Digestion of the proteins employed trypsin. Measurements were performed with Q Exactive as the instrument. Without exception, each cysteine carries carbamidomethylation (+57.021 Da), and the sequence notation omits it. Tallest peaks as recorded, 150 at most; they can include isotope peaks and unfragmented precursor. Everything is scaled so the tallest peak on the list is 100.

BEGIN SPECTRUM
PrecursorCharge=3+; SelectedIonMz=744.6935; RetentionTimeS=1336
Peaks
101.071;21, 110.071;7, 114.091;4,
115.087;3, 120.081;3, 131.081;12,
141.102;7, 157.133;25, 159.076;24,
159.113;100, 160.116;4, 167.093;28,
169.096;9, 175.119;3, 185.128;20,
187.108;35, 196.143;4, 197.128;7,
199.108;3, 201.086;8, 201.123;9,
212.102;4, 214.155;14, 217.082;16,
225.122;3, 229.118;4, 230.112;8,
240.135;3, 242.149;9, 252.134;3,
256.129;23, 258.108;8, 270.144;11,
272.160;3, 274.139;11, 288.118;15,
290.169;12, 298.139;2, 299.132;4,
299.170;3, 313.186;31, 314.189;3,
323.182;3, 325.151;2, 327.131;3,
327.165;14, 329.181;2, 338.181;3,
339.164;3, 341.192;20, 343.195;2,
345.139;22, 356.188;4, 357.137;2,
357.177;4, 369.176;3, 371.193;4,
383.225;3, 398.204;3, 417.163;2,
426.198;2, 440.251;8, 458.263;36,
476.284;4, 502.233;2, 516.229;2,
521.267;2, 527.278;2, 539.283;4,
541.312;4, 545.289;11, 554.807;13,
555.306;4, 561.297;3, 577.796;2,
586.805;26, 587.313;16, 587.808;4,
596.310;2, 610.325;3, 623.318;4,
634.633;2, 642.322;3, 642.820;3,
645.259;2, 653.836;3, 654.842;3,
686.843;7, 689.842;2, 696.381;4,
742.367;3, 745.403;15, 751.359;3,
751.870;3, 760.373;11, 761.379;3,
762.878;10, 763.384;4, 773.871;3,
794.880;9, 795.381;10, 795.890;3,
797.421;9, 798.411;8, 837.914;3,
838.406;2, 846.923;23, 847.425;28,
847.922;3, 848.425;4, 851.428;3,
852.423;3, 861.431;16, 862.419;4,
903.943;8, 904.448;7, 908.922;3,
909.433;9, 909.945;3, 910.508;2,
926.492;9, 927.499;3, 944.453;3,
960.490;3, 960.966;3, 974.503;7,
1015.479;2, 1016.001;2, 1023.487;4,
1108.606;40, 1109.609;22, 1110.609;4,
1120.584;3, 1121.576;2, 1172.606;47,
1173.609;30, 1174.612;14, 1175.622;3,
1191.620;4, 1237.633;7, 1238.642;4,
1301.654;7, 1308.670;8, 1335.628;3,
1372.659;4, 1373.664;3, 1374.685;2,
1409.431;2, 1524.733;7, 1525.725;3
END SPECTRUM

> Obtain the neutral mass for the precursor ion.
Mass (neutral) 2231.059 Da, computed as (m/z − 1.00728) × 3.

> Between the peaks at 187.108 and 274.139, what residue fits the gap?
The interval measures 87.031 and matches serine (S), residue mass 87.032.

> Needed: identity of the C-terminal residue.
That is arginine (R).

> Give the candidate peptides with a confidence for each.
#1 SVSAADLSEAEPTLTHM[+15.9949]SITR [90%]

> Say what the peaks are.
imm. H = 110.071 | a2 = 159.113 | a2 M+1 = 160.116 | b2-18 = 169.096 | y1 = 175.119 | b2 = 187.108 | internal SAA-18 = 212.102 | internal SAA = 230.112 | b3-18 = 256.129 | internal AAD = 258.108 | b3 = 274.139 | internal SEA = 288.118 | internal AEP = 298.139 | b4-18 = 327.165 | internal VSAA = 329.181 | internal SAAD = 345.139 | internal AADL = 371.193 | b5-18 = 398.204 | internal SEAE = 417.163 | y4-18 = 458.263 | y4 = 476.284 | y10-64^2 = 554.807 | y10-64^2 M+1 = 555.306 | y10-18^2 = 577.796 | y10^2 = 586.805 | y5 = 623.318 | y11-18^2 = 642.322 | y11-17^2 = 642.820 | y12^2 = 686.843 | y6-64 = 696.381 | y6-18 = 742.367 | y13^2 = 751.359 | y6 = 760.373 | y6 M+1 = 761.379 | y14^2 = 794.880 | y14^2 M+1 = 795.381 | y14^2 M+2 = 795.890 | y7-64 = 797.421 | y15^2 = 851.428 | y7 = 861.431 | y16^2 = 908.922 | y8-64 = 910.508 | y17^2 = 944.453 | y8 = 974.503 | y19^2 = 1023.487 | y10-64 = 1108.606 | y10-64 M+1 = 1109.609 | y10-64 M+2 = 1110.609 | y10 = 1172.606 | y10 M+1 = 1173.609 | y10 M+2 = 1174.612 | y10 M+3 = 1175.622 | y11 = 1301.654 | y12 = 1372.659 | y12 M+1 = 1373.664

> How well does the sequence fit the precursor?
Error -6.9 ppm vs. calculated m/z 744.6986.

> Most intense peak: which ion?
m/z 159.113, ion a2, the first 2 residues (SV), charge 1+, minus CO.

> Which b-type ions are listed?
b2 and b3.